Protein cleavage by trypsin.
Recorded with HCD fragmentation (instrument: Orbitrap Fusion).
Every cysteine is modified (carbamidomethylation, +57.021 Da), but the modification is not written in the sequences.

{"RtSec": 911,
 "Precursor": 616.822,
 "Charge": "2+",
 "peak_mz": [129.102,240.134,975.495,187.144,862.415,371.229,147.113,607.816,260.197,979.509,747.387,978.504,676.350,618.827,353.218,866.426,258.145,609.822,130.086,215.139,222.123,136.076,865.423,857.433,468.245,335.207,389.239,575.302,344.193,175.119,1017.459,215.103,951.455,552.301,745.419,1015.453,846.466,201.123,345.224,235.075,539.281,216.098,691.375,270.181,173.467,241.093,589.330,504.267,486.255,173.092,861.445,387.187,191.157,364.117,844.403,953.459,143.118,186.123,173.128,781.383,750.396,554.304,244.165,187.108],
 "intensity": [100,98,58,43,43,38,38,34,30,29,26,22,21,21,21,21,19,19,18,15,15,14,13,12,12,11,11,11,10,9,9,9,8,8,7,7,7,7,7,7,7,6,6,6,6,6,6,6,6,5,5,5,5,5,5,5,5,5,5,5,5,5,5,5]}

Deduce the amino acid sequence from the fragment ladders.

A neutral mass of 1231.629 Da follows from the precursor at m/z 616.822 with charge 2+.

y ions: C-terminus first, starting mass water plus a proton (19.018):
y1 147.113: +128.095 = K
y2 260.197: +113.084 = L/I
y3 389.239: +129.042 = E
y4 504.267: +115.028 = D
y5 575.302: +71.035 = A
y6 676.350: +101.048 = T
y7 747.387: +71.037 = A
y8 862.415: +115.028 = D
y9 975.495: +113.080 = L/I
From: last y ion; to: whole peptide (MH+); difference: 257.14 = a gap consistent with E + K, or R + T

Reading the b ions from the N-terminus, with a proton (1.007) as the start:
b2 258.145: +257.138 = a gap consistent with E + K, or R + T
b3 371.229: +113.084 = L/I
b4 486.255: +115.026 = D
b(n) 844.403: +358.148 = residues left unassigned
Remainder from the last b ion to MH+ minus water: 370.22 = residues left unassigned

Combined: {257.138}LDATADELK. These steps give only the mass of each gap. I and L are not distinguished.

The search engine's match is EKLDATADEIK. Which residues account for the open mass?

EK weighs 257.138, for the gap of 257.138.
Its calculated mass is 1231.630 Da, and the precursor gives 1231.629.

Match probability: 99%
Labelled peaks: 129.102 (y1-H2O); 130.086 (y1-NH3); 147.113 (y1); 173.092 (internal-AT); 240.134 (b2-H2O); 258.145 (b2); 260.197 (y2); 353.218 (b3-H2O); 371.229 (b3); 389.239 (y3); 468.245 (b4-H2O); 486.255 (b4); 504.267 (y4); 539.281 (b5-H2O); 552.301 (y10++); 575.302 (y5); 607.816 (precursor-H2O++); 676.350 (y6); 747.387 (y7); 844.403 (b8); 862.415 (y8); 975.495 (y9)